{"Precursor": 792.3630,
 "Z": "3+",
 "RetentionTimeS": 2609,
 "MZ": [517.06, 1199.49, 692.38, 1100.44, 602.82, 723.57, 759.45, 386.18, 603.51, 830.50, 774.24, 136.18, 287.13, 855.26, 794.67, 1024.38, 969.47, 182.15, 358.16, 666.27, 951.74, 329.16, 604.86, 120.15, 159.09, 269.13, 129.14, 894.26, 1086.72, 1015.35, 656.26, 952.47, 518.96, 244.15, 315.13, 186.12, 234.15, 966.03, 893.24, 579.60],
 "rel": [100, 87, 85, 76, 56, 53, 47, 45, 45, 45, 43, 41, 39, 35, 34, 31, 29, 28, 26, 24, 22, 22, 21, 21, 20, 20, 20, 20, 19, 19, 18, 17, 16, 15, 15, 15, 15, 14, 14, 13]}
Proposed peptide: KMNTNSRTEAPTWAAQDSGFY
Confidence in the match: fairly high
Modifications: none | Elemental formula: C102H151N29O35S | Mass error: +1.0 ppm | Matched intensity: 32% | Neutral mass: 2374.067 Da | Order taken from the database: K1-T12, Q16-D17
Annotated peaks:
  120.15 Imm-F
  136.18 Imm-Y
  159.09 Imm-W
  182.15 y1
  329.16 y2
  386.18 y3
  666.27 b12 2+
  759.45 b13 2+
  794.67 b14 2+
  830.50 b15 2+
  894.26 y16 2+ or b16 2+
  951.74 b17 2+
  1015.35 b19-H2O 2+ or b19-NH3 2+
  1024.38 b19 2+

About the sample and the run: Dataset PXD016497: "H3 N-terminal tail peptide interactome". In terms of species, the sample is from Xenopus laevis. Sample conditions: material: egg extract; extract: biotinylated H3.3 N-terminal tail peptide pull-down, streptavidin beads. Digest: trypsin. Instrument: Orbitrap Fusion; fragmentation: HCD. Low-resolution MS/MS; allow 0.5 m/z on fragment masses.